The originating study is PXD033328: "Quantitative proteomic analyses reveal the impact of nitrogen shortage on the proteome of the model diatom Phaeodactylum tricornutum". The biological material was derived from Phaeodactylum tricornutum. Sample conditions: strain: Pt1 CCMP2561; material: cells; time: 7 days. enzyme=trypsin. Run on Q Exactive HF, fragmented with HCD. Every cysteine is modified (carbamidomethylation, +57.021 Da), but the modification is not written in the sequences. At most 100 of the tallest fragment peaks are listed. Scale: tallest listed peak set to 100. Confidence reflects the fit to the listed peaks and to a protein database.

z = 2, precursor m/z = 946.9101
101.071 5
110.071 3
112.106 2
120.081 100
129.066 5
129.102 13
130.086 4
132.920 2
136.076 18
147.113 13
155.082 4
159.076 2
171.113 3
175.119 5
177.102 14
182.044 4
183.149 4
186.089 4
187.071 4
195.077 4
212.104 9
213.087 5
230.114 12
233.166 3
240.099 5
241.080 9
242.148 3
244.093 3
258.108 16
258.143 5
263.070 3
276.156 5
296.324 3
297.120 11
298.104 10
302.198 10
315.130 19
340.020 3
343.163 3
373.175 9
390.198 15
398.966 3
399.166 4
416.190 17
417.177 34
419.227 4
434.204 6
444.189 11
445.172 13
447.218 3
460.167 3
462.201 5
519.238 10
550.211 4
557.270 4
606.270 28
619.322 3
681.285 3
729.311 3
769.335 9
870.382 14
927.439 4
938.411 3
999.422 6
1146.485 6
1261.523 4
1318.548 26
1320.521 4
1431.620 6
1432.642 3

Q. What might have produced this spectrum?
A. QEGFIGDFETYSENEK
Posterior probability: 0.99
Other contenders: none close

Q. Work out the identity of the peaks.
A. 147.11 -> y1, 276.16 -> y2, 390.20 -> y3, 519.24 -> y4, 606.27 -> y5, 769.34 -> y6, 870.38 -> y7, 999.42 -> y8, 1146.49 -> y9, 1261.52 -> y10, 1318.55 -> y11, 1431.62 -> y12, 258.11 -> b2, 315.13 -> b3, 462.20 -> b4, 129.10 -> y1-H2O, 130.09 -> y1-NH3, 258.14 -> y2-H2O, 373.18 -> y3-NH3, 240.10 -> b2-H2O, 241.08 -> b2-NH3, 297.12 -> b3-H2O, 298.10 -> b3-NH3, 444.19 -> b4-H2O, 445.17 -> b4-NH3, 557.27 -> b5-H2O, 729.31 -> b7-H2O, 101.07 -> a1, 230.11 -> a2, 434.20 -> a4, 938.41 -> prec-NH3^2, 159.08 -> int(EG-CO), 171.11 -> int(IG), 187.07 -> int(EG), 244.09 -> int(EN), 460.17 -> int(SENE), 120.08 -> immonium F, 136.08 -> immonium Y

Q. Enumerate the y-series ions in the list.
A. y1, y2, y3, y4, y5, y6, y7, y8, y9, y10, y11 and y12.

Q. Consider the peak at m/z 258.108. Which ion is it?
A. For m/z 258.108, the assignment is b2: the first 2 residues (QE), charge 1+.